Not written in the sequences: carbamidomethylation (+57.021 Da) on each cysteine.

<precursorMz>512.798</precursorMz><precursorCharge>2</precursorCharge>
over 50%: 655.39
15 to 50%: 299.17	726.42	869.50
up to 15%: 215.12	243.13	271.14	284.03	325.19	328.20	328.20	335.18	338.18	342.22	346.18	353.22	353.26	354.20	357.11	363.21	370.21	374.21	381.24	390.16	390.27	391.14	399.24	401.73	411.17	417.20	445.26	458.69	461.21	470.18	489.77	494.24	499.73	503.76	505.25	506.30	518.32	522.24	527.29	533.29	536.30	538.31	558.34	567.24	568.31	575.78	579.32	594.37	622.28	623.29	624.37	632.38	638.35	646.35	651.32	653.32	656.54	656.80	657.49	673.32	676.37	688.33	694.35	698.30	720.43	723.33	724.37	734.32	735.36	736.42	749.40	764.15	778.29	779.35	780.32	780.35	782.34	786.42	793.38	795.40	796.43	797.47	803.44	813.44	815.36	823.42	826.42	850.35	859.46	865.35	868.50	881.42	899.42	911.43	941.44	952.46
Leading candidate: GVAAAPLVGGGR
Certainty: almost certain, 99%
Chemical formula: C44H77N15O13
Theoretical neutral mass: 1023.5825 Da
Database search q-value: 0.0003
Order not shown by the fragments: G1-V2, L7-V8, G9-R12
Peak assignments: 215.12 (y2-NH3) | 271.14 (internal VGGG) | 299.17 (b4) | 328.20 (y7++) | 342.22 (a5) | 346.18 (y4) | 353.22 (internal AAPL) | 370.21 (b5) | 399.24 (y9++) | 558.34 (y6) | 638.35 (y7-NH3) | 655.39 (y7) | 726.42 (y8) | 797.47 (y9) | 868.50 (y10)

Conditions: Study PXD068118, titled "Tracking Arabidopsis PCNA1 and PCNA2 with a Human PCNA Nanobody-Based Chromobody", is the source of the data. Organism of origin: Arabidopsis thaliana. Proteolysis: trypsin. These spectra were measured on timsTOF Pro 2.